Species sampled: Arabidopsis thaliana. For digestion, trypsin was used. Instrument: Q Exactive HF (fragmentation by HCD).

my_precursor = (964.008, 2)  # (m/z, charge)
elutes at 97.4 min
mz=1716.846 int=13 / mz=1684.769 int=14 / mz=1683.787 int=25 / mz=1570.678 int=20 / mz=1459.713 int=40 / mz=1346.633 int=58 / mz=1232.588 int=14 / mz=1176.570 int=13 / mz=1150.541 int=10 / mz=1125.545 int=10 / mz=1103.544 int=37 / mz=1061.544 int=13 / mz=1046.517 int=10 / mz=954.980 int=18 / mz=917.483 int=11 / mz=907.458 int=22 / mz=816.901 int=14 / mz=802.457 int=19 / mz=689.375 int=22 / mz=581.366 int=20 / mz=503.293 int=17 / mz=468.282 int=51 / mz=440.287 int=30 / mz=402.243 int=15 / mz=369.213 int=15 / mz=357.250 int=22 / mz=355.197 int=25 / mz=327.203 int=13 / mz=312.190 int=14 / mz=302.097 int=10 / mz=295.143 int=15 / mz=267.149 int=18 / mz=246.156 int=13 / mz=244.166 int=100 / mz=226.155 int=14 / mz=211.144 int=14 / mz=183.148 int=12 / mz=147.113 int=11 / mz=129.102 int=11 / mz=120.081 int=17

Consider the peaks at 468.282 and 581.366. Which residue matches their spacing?
The observed gap, 113.084, agrees with the residue mass of leucine or isoleucine (L/I), 113.084.

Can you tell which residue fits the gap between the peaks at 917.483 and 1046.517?
The gap equals 129.034 and corresponds to glutamate (E), which has a residue mass of 129.043.

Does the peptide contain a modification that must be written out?
No modifications to list.

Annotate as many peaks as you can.
246.16 = y2 +AR, 402.24 = y4 +GV, 503.29 = y5 +T, 689.38 = y6 +W, 802.46 = y7 +I, 917.48 = y8 +D, 1046.52 = y9 +E, 1103.54 = y10 +G, 1232.59 = y11 +E, 1346.63 = y12 +N, 1459.71 = y13 +I, 1716.85 = y16 +TGV, 907.46 = y17^2 +P, 211.14 = b2 +LP, 312.19 = b3 +T, 369.21 = b4 +G, 468.28 = b5 +V, 581.37 = b6 +I, 1125.55 = b11, 183.15 = a2, 440.29 = a5, 302.10 = internal GED, 327.20 = internal VIN, 355.20 = internal PTGV

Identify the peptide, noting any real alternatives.
LPTGVINEGEDIWTGVAR
Estimated probability: 90%
Apparently also in the isolation window: FFSQQLDHFSFADLPK, charge 2, m/z 963.98; its peaks: 147.11 = y1, 244.17 = y2, 295.14 = b2, 357.25 = y3, 1061.54 = y9, 1176.57 = y10, 1683.79 = b14